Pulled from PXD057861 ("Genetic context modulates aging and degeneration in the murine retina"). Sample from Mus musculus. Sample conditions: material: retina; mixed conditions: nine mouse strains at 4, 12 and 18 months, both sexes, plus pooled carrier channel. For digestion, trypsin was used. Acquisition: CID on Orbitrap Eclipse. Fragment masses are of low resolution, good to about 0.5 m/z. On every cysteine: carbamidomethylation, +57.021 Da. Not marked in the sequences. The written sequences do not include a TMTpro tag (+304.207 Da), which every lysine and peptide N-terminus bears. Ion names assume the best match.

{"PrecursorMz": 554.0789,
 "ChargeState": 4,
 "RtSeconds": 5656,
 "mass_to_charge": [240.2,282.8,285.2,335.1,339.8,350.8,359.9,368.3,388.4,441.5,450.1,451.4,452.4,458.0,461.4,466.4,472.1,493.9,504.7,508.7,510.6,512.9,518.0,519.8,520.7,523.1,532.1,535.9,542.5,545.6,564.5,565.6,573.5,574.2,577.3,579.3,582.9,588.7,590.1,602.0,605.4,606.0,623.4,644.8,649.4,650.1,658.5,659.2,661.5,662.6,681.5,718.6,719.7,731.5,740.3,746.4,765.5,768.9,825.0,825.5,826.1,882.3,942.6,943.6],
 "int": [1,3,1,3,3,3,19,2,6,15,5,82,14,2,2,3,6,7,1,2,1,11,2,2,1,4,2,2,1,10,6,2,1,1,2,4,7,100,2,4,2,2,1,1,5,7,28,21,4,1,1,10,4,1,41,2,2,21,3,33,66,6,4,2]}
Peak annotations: 451.4 y1, 740.3 b11^2+, 825.5 b13^2+, 658.5 b10^2+, 768.9 b12^2+, 452.4 y1 isotope, 718.6 y4-NH3, 882.3 b14^2+, 564.5 y2, 523.1 b7^2+, 661.5 y3-NH3, 602.0 b9^2+, 719.7 y4-NH3 isotope, 339.8 y3^2+, 466.4 b6^2+, 565.6 y2 isotope, 368.3 y4^2+, 662.6 y3-NH3 isotope
Possible sequences:
* GGYVLHIGTIYGNLK: very strong
Mods: only the fixed ones | Molecular formula: C91[13C]14H167N21[15N]4O26 | Protein: Alanine--tRNA ligase, cytoplasmic (Aars1, Q8BGQ7) | Position in protein: 570-584 | Observed mass: 2212.286 Da